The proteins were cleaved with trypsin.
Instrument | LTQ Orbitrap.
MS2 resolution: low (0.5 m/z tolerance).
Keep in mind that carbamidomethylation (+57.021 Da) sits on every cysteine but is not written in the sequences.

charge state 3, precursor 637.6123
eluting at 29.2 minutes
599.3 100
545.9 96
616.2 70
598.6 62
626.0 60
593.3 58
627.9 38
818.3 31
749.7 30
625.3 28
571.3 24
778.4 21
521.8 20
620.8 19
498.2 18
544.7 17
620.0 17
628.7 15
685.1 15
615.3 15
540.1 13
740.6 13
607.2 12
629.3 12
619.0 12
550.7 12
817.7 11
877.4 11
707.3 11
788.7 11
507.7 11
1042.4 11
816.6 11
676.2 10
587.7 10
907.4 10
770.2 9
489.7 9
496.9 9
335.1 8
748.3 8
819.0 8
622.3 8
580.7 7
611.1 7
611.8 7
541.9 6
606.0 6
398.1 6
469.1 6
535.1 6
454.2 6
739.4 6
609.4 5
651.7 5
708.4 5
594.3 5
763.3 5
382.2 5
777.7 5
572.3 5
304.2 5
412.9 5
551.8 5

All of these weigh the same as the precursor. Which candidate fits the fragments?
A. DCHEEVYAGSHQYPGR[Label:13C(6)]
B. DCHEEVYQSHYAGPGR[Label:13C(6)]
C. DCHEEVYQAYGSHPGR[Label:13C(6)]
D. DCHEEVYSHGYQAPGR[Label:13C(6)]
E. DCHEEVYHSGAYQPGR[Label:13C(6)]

Final answer: A, DCHEEVYAGSHQYPGR[Label:13C(6)].

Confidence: confident, 99%
Marked peaks: [(335.1, "y(3) +PGR[Label:13C(6)]"), (498.2, "y(4) +Y"), (626.0, "y(5) +Q"), (763.3, "y(6) +H"), (382.2, "y(6)^2"), (907.4, "y(8) +GS"), (454.2, "y(8)^2"), (489.7, "y(9)^2 +A"), (571.3, "y(10)^2 +Y"), (620.8, "y(11)^2 +V"), (749.7, "y(13)^2 +EE"), (818.3, "y(14)^2 +H"), (545.9, "y(14)^3"), (599.3, "y(15)^3 +C"), (770.2, "b(6)"), (707.3, "b(12)^2"), (788.7, "b(13)^2 +Y"), (609.4, "y(5)-NH3"), (611.8, "y(11)-H2O^2")]